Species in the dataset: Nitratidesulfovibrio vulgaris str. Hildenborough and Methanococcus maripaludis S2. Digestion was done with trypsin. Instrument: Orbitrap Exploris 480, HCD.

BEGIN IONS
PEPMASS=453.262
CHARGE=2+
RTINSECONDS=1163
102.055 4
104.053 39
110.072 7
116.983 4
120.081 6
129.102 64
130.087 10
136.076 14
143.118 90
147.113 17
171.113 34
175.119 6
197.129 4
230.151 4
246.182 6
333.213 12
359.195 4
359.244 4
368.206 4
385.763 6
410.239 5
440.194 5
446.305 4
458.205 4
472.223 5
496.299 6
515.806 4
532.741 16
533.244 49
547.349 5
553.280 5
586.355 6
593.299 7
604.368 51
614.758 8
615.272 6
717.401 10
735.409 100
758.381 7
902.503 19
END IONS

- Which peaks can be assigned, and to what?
  104.053 [Imm-M] | 129.102 [y1-H2O] | 130.087 [y1-NH3] | 143.118 [a2] | 147.113 [y1] | 171.113 [b2] | 246.182 [y2] | 333.213 [y3] | 359.195 [int. GTLS] | 368.206 [y7++] | 446.305 [y4] | 547.349 [y5] | 586.355 [y6-H2O] | 604.368 [y6] | 717.401 [y7-H2O] | 735.409 [y7]

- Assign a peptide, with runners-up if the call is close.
  AVMGTLSVK
Match confidence: very strong

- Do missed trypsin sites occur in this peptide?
  Count: 0.

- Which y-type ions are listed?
  y1, y2, y3, y4, y5, y6 and y7.

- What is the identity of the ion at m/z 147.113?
  The signal at m/z 147.113 corresponds to y1, namely the last residue (K), charge 1+.

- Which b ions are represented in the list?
  b2.